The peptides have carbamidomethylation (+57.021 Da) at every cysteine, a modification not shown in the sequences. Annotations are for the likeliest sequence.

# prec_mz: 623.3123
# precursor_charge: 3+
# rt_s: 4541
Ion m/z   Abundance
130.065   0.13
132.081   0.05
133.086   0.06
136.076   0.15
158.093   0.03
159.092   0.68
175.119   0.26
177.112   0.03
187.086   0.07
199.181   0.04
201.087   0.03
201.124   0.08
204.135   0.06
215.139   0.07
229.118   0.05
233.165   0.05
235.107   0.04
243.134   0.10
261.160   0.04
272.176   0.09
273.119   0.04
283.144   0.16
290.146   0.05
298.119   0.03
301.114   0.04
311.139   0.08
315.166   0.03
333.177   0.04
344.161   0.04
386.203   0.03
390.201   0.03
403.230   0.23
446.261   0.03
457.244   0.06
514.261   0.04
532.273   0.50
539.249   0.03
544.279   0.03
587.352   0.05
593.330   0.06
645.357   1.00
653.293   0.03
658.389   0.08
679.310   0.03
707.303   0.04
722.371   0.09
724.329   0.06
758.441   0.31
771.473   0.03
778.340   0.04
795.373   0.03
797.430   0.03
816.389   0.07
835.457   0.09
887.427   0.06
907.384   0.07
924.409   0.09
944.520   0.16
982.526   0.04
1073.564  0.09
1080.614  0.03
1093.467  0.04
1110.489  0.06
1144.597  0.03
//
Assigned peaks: 175.119 y1 +R, 290.146 y2 +D, 403.230 y3 +L, 532.273 y4 +E, 645.357 y5 +L, 758.441 y6 +I, 944.520 y7 +W, 1073.564 y8 +E, 1144.597 y9 +A, 311.139 b2 +YF, 539.249 b4 +LD, 653.293 b5 +N, 724.329 b6 +A, 795.373 b7 +A, 924.409 b8 +E, 1110.489 b9 +W, 158.093 y1-NH3, 273.119 y2-NH3, 386.203 y3-NH3, 514.261 y4-H2O, 707.303 b6-NH3, 778.340 b7-NH3, 907.384 b8-NH3, 1093.467 b9-NH3, 283.144 a2, 201.087 int(AE), 201.124 int(LD-CO), 215.139 int(LE-CO), 229.118 int(LD), 233.165 int(FL-CO), 243.134 int(LE), 261.160 int(FL), 301.114 int(DNA), 136.076 Y immonium, 159.092 W immonium
Potential peptides:
  YFLDNAAEWILELDR (confidence 99%)
Modified residues: none
Theoretical neutral mass: 1866.9152 Da
Mass error: -0.1 ppm
Explained intensity: 76%
Cleavages seen: 12 of 14
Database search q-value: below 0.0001
Protein match: Energy-dependent translational throttle protein EttA (ettA, Q0K6E2)
Residues: 220-234
Species: Cupriavidus necator
Measured neutral mass: 1866.915 Da
Order not fixed by the main ion series: Y1-F2, L3-D4

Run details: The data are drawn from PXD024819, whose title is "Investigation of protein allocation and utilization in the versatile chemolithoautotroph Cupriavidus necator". The biological material was derived from Cupriavidus necator H16. The study asks how the chemolithoautotroph Cupriavidus necator H16 allocates its proteome across growth conditions. Cells were grown in chemostats limited by fructose, formate, succinate or ammonium, with the dilution (growth) rate raised stepwise from 0.05 to 0.25 per hour. Steady-state proteomes were quantified label-free and used to constrain a resource balance analysis model. Recorded for this sample: strain: H16 (DSM 428); genome: GCA_000009285.2; material: whole cells; setting: chemostat steady state; medium: minimal medium, ammonium limitation (fructose carbon source); dilution rate: 0.25 per hour. Digestion was done with trypsin. Recorded with HCD fragmentation (instrument: Q Exactive HF).